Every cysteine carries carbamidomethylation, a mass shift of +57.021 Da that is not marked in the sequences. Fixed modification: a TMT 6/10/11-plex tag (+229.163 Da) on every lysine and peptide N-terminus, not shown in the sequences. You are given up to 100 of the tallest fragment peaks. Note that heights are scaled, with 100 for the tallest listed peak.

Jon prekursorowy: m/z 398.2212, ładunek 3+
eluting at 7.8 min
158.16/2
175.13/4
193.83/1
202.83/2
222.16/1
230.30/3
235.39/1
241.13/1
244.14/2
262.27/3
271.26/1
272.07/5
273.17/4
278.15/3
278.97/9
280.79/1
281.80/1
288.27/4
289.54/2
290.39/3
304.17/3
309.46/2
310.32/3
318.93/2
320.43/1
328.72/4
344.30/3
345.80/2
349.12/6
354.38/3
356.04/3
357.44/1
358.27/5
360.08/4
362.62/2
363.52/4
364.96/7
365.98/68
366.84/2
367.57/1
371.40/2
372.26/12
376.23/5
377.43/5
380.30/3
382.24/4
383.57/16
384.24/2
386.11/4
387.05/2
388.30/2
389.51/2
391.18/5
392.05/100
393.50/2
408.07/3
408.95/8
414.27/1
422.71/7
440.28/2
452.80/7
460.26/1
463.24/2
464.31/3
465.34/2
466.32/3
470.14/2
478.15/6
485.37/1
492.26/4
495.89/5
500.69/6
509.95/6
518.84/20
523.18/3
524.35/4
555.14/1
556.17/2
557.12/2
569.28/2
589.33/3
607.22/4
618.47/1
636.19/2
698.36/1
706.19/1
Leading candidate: RTVEESSR (confident, 99%)
Mods: only the fixed ones
Mass error: +0.6 ppm
Share of listed intensity explained: 24%
Residues whose order the peaks leave open: R1-V3, E5-R8
Fragment assignments: 392.05: parent-H2O+++, 478.15: y4, 607.22: y5

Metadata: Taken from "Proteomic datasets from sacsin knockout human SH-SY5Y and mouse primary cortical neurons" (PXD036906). Species sampled: Mus musculus. Protease: trypsin. Precursors were fragmented using CID. Expect fragment mass errors of up to 0.5 m/z.